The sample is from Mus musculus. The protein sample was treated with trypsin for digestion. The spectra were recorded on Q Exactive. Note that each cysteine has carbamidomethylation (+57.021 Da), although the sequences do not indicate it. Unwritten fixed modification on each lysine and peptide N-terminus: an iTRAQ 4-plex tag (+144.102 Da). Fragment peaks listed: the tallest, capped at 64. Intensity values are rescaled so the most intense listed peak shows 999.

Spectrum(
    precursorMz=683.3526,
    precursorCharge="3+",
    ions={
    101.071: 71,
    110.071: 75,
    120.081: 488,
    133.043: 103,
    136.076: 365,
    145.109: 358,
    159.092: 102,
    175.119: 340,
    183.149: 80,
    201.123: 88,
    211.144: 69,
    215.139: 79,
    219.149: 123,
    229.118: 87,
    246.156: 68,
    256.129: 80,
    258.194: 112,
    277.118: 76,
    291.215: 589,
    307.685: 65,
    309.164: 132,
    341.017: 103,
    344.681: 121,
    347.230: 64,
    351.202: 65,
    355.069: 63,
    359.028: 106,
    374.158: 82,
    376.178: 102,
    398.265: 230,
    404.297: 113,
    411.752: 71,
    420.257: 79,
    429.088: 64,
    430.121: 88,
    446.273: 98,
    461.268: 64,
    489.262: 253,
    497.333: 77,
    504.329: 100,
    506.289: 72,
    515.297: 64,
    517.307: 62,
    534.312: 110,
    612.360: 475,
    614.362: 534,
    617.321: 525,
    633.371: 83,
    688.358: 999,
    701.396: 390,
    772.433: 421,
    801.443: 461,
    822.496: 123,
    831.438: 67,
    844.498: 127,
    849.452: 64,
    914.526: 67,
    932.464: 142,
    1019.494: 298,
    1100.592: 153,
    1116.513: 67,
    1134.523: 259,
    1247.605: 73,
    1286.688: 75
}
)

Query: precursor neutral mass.
First m/z − 1.00728, then × 3: 2047.036 Da.

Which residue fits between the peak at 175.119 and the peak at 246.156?
Delta = 71.037; match: alanine (A) (residue mass 71.037).

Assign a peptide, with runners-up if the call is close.
CALQALIDSCASPASLAR, 0.99

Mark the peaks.
y1: 175.119
y2: 246.156
y4: 446.273
y5: 517.307
y6: 614.362
y6++: 307.685
y7: 701.396
y7++: 351.202
y8: 772.433
y9: 932.464
y10: 1019.494
y11: 1134.523
y12: 1247.605
b2: 376.178
b3: 489.262
b4: 617.321
b5: 688.358
b6: 801.443
b7: 914.526
y11-H2O: 1116.513
a3: 461.268
int. SL: 201.123
int. ID: 229.118
int. ASP: 256.129
Q immonium: 101.071
C(cam) immonium: 133.043
tag ion: 145.109